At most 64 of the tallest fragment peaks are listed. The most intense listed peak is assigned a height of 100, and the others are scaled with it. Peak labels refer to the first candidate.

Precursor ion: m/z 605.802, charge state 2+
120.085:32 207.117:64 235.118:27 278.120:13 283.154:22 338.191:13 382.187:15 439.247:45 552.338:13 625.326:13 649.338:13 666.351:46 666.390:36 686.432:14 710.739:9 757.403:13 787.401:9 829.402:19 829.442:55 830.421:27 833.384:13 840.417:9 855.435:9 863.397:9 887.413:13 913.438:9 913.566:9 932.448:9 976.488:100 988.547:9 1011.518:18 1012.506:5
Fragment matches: 338.191 is y(2) +YR, 439.247 is y(3) +T, 552.338 is y(4) +I, 666.351 is y(5) +N, 829.402 is y(6) +Y, 976.488 is y(7) +F, 235.118 is b(2) +SF, 382.187 is b(3) +F, 649.338 is y(5)-NH3, 855.435 is b(7)-H2O, 207.117 is a(2), 278.120 is internal YN, 120.085 is F immonium
Top candidate: SFFYNITYR, 0.99
Chemical formula: C59H79N13O15
Calculated monoisotopic mass: 1209.5819 Da
Measured neutral mass: 1209.589 Da

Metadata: Species listed for the study: Arabidopsis thaliana and Zea mays. The protein sample was treated with trypsin for digestion. Mass spectrometer used: TripleTOF 5600.